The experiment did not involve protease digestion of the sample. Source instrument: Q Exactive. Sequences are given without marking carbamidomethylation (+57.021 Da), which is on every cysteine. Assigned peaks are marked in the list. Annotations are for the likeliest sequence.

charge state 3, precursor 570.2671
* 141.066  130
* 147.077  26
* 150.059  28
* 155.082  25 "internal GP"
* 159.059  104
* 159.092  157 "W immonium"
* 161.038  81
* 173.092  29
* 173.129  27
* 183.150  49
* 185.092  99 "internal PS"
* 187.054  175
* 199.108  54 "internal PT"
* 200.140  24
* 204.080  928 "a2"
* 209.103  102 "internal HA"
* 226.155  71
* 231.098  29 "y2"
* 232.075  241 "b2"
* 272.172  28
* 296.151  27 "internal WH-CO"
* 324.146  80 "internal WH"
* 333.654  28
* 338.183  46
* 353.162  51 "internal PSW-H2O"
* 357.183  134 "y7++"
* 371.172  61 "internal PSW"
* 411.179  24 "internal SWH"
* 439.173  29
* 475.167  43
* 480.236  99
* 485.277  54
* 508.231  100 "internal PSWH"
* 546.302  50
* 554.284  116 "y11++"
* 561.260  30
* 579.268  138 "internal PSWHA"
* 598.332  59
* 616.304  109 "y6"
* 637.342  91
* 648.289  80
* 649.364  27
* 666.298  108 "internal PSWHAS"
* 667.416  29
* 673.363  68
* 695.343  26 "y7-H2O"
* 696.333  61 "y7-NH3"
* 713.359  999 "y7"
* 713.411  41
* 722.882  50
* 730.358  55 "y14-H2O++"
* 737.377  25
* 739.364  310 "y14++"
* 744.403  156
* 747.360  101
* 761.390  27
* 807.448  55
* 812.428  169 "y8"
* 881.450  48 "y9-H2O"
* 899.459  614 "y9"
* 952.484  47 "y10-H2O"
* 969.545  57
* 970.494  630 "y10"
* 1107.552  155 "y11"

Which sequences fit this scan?
  CAPSWHASVPTRAGPD	99%

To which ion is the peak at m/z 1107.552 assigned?
The peak at m/z 1107.552 belongs to y11, i.e. the last 11 residues (HASVPTRAGPD), charge 1+.

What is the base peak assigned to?
The peak at m/z 713.359 is the ion y7, which here means the last 7 residues (PTRAGPD), charge 1+.